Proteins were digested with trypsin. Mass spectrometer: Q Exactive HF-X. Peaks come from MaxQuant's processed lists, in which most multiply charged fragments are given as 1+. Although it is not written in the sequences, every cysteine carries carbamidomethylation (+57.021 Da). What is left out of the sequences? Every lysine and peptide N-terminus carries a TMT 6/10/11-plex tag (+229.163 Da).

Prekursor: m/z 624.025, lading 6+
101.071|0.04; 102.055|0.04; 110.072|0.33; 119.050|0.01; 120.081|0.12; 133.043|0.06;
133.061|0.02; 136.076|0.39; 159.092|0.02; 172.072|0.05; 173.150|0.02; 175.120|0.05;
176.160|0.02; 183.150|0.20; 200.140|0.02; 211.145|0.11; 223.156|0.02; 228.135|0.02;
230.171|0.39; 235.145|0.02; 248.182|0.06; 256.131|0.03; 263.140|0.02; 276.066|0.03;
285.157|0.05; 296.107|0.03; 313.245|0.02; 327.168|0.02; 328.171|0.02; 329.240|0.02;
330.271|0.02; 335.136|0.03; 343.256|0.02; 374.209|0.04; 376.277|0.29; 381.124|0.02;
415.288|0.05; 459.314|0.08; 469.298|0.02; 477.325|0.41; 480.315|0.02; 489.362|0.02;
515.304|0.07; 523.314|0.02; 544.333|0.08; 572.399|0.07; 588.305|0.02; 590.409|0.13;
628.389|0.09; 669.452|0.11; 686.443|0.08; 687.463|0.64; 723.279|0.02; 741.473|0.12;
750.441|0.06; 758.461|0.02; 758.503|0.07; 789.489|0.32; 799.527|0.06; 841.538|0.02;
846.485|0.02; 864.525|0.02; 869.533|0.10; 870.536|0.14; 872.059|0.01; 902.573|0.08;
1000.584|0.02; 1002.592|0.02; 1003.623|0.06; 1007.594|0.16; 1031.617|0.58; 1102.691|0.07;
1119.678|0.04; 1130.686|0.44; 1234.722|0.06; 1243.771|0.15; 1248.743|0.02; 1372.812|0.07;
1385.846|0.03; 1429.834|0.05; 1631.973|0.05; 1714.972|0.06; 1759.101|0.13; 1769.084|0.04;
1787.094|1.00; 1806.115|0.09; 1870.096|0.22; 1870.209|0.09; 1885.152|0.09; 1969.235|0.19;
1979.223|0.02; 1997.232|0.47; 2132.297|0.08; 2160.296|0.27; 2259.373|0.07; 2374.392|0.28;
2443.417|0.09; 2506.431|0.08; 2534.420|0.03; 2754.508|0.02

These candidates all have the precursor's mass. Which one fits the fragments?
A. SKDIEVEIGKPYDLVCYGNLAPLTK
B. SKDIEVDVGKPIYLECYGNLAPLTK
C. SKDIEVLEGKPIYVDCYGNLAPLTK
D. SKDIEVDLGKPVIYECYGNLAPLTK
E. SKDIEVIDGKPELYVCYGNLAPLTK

SKDIEVLEGKPIYVDCYGNLAPLTK, labeled C.

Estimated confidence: very high
Assigned peaks: 102.055: Imm-E | 133.043: Imm-C(cam) | 136.076: Imm-Y | 172.072: int(GN) | 183.150: int(PI-CO) | 200.140: int(NL-CO) | 211.145: int(PI) | 228.135: int(NL) | 230.171: whole tag | 235.145: int(YV-CO) | 263.140: int(YV) | 276.066: int(DC) | 285.157: int(GNL) | 335.136: int(YGN) | 374.209: int(PIY) | 376.277: y1 | 381.124: int(CYG) | 415.288: int(GK) | 459.314: y2-H2O | 477.325: y2 | 544.333: int(EGK) | 572.399: y3-H2O | 588.305: int(PIYVD) | 590.409: y3 | 669.452: y4-H2O | 687.463: y4 | 741.473: y5-NH3 | 758.503: y5 | 789.489: b3 | 902.573: b4 | 1003.623: a5 | 1031.617: b5 | 1102.691: a6 | 1130.686: b6 | 1243.771: b7 | 1372.812: b8 | 1429.834: b9 | 1759.101: a10 | 1769.084: b10-H2O | 1787.094: b10 | 1969.235: a12 | 1979.223: b12-H2O | 1997.232: b12 | 2132.297: a13 | 2160.296: b13 | 2259.373: b14 | 2374.392: b15 | 2506.431: a16 | 2534.420: b16 | 2754.508: b18